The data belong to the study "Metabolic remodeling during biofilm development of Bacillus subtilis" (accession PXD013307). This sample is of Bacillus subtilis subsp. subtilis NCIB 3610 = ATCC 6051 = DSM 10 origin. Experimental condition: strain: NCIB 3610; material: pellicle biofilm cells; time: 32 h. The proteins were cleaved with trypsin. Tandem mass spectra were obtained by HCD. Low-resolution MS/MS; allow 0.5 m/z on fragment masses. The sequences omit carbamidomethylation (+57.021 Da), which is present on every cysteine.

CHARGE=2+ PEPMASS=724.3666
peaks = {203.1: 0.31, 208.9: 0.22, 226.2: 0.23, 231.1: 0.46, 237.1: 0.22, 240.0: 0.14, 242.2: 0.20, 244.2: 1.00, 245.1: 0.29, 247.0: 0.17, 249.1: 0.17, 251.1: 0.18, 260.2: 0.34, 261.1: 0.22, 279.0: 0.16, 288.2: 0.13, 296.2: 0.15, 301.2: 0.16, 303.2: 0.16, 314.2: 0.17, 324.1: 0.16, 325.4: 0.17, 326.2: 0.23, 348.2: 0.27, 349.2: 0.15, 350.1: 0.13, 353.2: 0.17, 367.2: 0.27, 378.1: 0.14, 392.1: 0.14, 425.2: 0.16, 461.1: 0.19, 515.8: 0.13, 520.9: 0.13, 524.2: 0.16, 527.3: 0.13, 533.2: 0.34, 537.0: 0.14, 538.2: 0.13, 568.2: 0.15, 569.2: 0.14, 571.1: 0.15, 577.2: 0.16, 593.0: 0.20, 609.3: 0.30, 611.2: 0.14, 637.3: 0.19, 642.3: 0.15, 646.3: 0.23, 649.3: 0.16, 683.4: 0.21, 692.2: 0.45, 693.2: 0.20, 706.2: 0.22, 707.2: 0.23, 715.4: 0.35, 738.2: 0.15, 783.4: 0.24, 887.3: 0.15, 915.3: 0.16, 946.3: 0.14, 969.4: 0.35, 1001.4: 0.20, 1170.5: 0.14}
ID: TETM(ox)WHLSSVIK
Assignment confidence: secure
Chemical formula: C64H102N16O20S | Precursor mass error: +0.7 ppm | Backbone bonds with an ion: 6 of 11 | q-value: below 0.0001 | Protein match: Isochorismate synthase DhbC (dhbC, P45744) | Location: 275-286 | Taxon: Bacillus subtilis
Assignments: a2 = 203.1, b2 = 231.1, y2-H2O = 242.2, y2 = 260.2, b3-H2O = 314.2, b4-H2O = 461.1, y5 = 533.2, y10++ = 609.3, a5 = 637.3, y6 = 646.3, prec-H2O++ = 715.4, y7 = 783.4, b7 = 915.3, y8 = 969.4, b10-H2O = 1170.5